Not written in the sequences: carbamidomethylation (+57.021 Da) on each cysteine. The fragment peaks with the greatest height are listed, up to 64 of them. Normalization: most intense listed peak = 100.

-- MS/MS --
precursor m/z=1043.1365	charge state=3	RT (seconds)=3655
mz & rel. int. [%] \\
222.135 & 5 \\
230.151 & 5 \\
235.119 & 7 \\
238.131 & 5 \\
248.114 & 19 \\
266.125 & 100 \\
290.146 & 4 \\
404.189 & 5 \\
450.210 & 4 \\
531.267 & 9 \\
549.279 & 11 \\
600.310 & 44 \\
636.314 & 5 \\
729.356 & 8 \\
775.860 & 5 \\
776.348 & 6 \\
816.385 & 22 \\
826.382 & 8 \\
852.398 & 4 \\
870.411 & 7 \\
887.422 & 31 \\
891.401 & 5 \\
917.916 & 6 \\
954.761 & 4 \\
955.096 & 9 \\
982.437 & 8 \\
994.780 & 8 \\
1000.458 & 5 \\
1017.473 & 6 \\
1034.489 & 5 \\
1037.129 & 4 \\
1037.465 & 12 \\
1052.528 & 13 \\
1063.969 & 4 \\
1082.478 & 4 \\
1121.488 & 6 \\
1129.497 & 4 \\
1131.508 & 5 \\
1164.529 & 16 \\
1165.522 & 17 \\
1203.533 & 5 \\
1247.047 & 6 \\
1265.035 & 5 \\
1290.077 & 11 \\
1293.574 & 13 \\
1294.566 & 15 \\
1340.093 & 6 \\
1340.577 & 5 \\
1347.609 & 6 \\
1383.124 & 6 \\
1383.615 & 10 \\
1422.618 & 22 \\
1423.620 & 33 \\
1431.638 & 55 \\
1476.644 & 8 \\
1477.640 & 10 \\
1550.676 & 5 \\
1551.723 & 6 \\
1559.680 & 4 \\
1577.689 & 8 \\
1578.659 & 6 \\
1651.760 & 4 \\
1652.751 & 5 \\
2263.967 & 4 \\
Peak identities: 290.146 y2, 404.189 y3, 600.310 y5, 729.356 y6, 816.385 y7, 887.422 y8, 1164.529 y10, 1293.574 y11, 1422.618 y12, 775.860 y13++, 1651.760 y14, 826.382 y14++, 1129.497 y19++, 1383.124 y24++, 1431.638 y25++, 954.761 y25+++, 266.125 b3, 450.210 b5, 549.279 b6, 636.314 b7, 870.411 b9, 1017.473 b10, 1347.609 b13, 1476.644 b14, 1577.689 b15, 917.916 b17++, 982.437 b18++, 1063.969 b19++, 248.114 b3-H2O, 531.267 b6-H2O, 852.398 b9-H2O, 1559.680 b15-H2O, 238.131 a3, 1037.129 precursor-H2O+++, 1037.465 precursor-NH3+++, 230.151 int(TK), 235.119 int(HP), 955.096 y25+++ iso1, 1165.522 y10 iso1, 1383.615 y24++ iso1, 1423.620 y12 iso1, 1477.640 b14 iso1, 1652.751 y14 iso1
Best match: AGHPSVSSFFNTDETKEEYNASEPVNDR (confidence 99%)
Error: +2.4 ppm; Matched intensity: 81%; Bonds covered: 20 of 27; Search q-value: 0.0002; Precursor neutral mass: 3126.388 Da; Order not fixed by the main ion series: A1-H3, S8-F9, N11-D13, P24-V25, D27-R28

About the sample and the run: Sample from Methylocystis hydrogenophila. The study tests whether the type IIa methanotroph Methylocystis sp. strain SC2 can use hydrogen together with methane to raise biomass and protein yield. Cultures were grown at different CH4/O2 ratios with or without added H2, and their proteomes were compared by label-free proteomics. Recorded for this sample: strain: SC2; material: cells. The proteins were cleaved with trypsin. Instrument used: Q Exactive.